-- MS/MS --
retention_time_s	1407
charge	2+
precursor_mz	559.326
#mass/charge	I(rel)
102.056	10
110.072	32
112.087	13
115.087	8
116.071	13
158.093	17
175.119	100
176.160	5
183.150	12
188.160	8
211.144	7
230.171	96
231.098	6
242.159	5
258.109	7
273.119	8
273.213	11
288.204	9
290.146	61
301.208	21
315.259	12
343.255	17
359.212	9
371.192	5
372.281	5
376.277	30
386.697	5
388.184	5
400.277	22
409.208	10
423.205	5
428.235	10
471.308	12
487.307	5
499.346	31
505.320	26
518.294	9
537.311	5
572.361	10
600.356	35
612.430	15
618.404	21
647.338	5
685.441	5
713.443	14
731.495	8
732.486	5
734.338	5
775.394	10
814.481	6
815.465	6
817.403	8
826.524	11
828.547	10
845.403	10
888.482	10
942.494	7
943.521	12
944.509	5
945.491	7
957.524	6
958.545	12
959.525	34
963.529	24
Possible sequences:
* (tmt)-IQEITER, probability 70%
* (tmt)-IQELTER, probability 30%
These differ only by I and L, which have the same mass.
Annotated peaks for the leading candidate:
immonium E 102.056
immonium R-NH3 112.087
y1-NH3 158.093
y1 175.119
whole tag 230.171
a1 315.259
b1 343.255
int(QEI) 371.192
y3-NH3 388.184
b2 471.308
y4 518.294
a3 572.361
b3 600.356
y5 647.338
a4 685.441
b4 713.443
y6 775.394
b5 814.481
b6 943.521

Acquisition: The sample originates from Homo sapiens. Sample details: run type: fraction series; material: synovial tissue; mixed groups: rheumatoid arthritis pools and osteoarthritis pools; extract: high pH reversed-phase peptide fraction. The digesting enzyme was trypsin. Precursors were fragmented using HCD; instrument: Q Exactive.